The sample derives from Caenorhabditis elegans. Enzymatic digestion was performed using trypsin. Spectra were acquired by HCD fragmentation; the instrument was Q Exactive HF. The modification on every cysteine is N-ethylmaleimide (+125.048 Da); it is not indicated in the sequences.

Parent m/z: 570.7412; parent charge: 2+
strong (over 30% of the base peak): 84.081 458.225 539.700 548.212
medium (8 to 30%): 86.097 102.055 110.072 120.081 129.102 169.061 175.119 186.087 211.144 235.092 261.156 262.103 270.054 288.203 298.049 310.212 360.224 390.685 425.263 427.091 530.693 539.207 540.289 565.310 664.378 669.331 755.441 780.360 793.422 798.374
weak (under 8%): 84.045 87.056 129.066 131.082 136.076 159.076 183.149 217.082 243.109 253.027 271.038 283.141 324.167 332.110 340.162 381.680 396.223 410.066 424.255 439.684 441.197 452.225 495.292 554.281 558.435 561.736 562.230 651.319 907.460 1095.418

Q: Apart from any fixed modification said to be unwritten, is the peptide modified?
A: No modifications to list.

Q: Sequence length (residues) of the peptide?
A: 8 residues.

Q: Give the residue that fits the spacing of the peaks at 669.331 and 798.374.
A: With a residue mass of 129.043, glutamate (E) matches the gap of 129.043.

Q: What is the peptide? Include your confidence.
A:
- CNEEDHLR (confidence 99%)

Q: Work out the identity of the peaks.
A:
imm E-H2O	84.045
imm L/I	86.097
imm N	87.056
imm E	102.055
imm H	110.072
y1	175.119
y2	288.203
y6-H2O++	390.685
y3	425.263
y4	540.289
precursor-H2O++	561.736
precursor-NH3++	562.230
y5-H2O	651.319
y5	669.331
y6-H2O	780.360
y6	798.374

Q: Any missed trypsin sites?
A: No missed sites.